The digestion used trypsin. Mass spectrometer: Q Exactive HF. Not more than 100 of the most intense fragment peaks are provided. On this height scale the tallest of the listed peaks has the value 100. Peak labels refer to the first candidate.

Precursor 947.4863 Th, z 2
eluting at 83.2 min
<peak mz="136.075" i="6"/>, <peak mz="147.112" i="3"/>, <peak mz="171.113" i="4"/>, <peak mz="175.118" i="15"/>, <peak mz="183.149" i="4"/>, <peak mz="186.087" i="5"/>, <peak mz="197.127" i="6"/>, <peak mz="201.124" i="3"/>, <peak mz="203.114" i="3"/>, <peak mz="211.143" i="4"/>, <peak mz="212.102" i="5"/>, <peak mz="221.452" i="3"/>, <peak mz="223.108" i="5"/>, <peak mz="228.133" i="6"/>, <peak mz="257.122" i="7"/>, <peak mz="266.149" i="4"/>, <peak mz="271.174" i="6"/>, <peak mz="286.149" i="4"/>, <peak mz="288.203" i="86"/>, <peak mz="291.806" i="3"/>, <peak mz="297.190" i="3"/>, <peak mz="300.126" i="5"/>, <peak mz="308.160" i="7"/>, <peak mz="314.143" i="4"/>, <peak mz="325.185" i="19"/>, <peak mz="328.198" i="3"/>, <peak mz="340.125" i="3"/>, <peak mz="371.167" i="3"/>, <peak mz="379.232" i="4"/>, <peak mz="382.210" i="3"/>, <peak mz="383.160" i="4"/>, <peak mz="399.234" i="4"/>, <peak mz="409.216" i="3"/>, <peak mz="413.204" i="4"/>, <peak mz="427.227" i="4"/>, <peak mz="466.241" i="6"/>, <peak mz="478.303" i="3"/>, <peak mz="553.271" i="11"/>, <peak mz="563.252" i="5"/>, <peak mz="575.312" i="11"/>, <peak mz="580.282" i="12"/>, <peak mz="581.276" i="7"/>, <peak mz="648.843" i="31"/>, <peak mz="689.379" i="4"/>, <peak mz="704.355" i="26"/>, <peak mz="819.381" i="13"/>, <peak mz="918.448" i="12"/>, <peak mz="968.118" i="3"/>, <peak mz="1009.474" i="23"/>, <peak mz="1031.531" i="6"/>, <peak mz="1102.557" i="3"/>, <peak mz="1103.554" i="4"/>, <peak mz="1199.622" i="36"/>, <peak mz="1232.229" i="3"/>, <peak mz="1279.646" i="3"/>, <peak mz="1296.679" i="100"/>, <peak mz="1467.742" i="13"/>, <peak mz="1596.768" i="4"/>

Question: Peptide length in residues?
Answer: Peptide length = 20 residues.

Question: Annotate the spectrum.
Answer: {"175.118": "y1+", "288.203": "y2+", "575.312": "y5+", "704.355": "y6+", "819.381": "y7+", "918.448": "y8+", "1031.531": "y9+", "1102.557": "y10+", "1199.622": "y11+", "1296.679": "y12+", "648.843": "y12++", "1467.742": "y14+", "171.113": "b2+", "228.133": "b3+", "427.227": "b6+", "271.174": "y2-NH3+", "1279.646": "y12-NH3+", "409.216": "b6-H2O+", "466.241": "b7-H2O+", "580.282": "b8-H2O+", "399.234": "a6+", "186.087": "internal GAG", "212.102": "internal NP", "257.122": "internal GAGA", "266.149": "internal PPA", "300.126": "internal GAGN", "379.232": "internal PPAL", "478.303": "internal PPALV", "581.276": "b8-H2O+ M+1", "1103.554": "y10+ M+1"}

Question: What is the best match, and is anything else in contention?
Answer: GIGAGAGNPPALVDETADIR
How sure: 99%
Competing matches: none

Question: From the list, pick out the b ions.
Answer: b2, b3 and b6.

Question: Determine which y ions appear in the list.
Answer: y1, y2, y5, y6, y7, y8, y9, y10, y11, y12 and y14.

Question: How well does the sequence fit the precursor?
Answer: The theoretical value, m/z 947.4869, yields a relative error of -0.6 ppm.

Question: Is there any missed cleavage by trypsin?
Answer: No missed cleavages.